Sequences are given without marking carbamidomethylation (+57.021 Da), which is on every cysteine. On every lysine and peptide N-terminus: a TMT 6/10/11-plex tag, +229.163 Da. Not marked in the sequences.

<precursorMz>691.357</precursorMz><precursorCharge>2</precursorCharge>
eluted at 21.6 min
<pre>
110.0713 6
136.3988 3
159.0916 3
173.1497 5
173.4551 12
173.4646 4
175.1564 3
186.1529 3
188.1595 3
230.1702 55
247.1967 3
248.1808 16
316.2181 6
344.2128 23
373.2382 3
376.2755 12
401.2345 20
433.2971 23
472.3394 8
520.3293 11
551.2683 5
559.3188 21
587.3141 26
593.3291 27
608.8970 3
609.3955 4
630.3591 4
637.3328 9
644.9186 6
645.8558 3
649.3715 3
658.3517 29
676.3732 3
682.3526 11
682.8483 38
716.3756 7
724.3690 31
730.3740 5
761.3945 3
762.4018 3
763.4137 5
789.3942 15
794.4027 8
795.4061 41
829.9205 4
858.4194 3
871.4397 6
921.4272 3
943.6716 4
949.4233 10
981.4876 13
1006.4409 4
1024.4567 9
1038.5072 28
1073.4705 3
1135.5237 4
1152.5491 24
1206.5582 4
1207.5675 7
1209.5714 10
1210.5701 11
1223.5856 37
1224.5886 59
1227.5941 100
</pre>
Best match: NGWAMCGK (0.99)
PTMs: only the fixed ones
Molecular formula: C54[13C]8H98N14[15N]2O15S2
Explained intensity: 51%
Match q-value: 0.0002
From protein: Beta-defensin 126 (DEFB126, Q9BYW3)
Organism: Homo sapiens
Precursor neutral mass: 1380.699 Da
Stretches of unproven order: none
Identified fragments:
| m/z | ion |
|---|---|
| 230.17 | tag ion |
| 795.41 | y5 |
| 682.85 | precursor-NH3²⁺ |
| 724.37 | y4 |
| 658.35 | b4 |
| 1038.51 | y7 |
| 593.33 | y3 |
| 587.31 | b3 |
| 433.30 | y2 |
| 344.21 | b1 |
| 559.32 | a3 |
| 401.23 | b2 |
| 789.39 | b5 |
| 981.49 | y6 |
| 376.28 | y1 |
| 682.35 | precursor-H2O²⁺ |
| 949.42 | b6 |
| 316.22 | a1 |
| 630.36 | a4 |
| 1006.44 | b7 |
| 373.24 | a2 |
| 159.09 | imm W |
| 921.43 | a6 |
| 761.39 | a5 |

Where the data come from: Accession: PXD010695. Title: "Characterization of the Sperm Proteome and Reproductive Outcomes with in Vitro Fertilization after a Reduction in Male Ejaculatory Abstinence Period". Biological source: Homo sapiens. Recorded for this sample: material: sperm from semen; clinical group: normal. The digest was prepared with trypsin. MS2 spectra: HCD, acquired on Orbitrap Fusion.